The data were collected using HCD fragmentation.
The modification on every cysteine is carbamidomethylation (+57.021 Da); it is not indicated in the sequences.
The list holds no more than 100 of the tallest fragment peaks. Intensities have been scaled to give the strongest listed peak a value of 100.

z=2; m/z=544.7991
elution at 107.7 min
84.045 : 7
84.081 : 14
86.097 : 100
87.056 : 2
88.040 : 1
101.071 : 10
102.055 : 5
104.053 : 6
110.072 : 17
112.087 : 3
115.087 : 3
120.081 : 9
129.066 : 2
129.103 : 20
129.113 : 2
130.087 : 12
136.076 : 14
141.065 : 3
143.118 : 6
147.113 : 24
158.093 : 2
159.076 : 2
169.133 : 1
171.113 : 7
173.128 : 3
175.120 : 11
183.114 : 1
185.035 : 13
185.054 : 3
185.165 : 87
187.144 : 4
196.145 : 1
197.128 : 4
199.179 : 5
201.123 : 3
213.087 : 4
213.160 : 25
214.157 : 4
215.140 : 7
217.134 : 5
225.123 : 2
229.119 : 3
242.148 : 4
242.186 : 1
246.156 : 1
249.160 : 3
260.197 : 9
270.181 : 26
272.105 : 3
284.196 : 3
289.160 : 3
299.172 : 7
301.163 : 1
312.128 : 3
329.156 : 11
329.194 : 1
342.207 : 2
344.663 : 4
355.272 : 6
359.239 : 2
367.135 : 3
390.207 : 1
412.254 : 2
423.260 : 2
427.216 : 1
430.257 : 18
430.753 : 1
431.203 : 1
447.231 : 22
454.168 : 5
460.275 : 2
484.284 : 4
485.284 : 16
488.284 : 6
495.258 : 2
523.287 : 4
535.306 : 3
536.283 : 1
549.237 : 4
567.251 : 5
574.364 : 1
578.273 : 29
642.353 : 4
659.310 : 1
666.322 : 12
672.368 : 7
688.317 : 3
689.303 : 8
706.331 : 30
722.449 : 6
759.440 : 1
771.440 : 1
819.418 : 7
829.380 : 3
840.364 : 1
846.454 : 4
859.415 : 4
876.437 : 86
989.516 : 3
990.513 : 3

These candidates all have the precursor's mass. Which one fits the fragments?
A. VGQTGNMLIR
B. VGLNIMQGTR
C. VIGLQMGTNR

C, i.e. VIGLQMGTNR. Compare the matched b and y ions: 4 for A, 5 for B and 13 for C.

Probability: 99%
Peak identities: {"imm. L/I": 86.097, "a2": 185.165, "y8": 876.437, "y6": 706.331, "y5": 578.273, "b3": 270.181, "b2": 213.160, "y4": 447.231, "y1": 175.120, "imm. Q": 101.071, "y6-17": 689.303, "y7": 819.418, "int. IG": 171.113, "int. GLQ": 299.172, "imm. Q-17": 84.045, "int. IG-28": 143.118, "imm. M": 104.053, "int. LQ-28": 214.157, "b6": 642.353, "y6-18(2+)": 344.663, "int. LQ": 242.148, "y8-17": 859.415, "y6-18": 688.317, "int. IGL": 284.196, "imm. R-17": 112.087, "y9 13C": 990.513, "y9": 989.516, "int. GT-18": 141.065, "y2": 289.160, "int. IGLQ": 412.254, "y1-17": 158.093, "imm. N": 87.056, "int. GT": 159.076, "imm. R": 129.113, "y9(2+)": 495.258, "a3": 242.186, "y3": 390.207, "precursor-17(2+)": 536.283}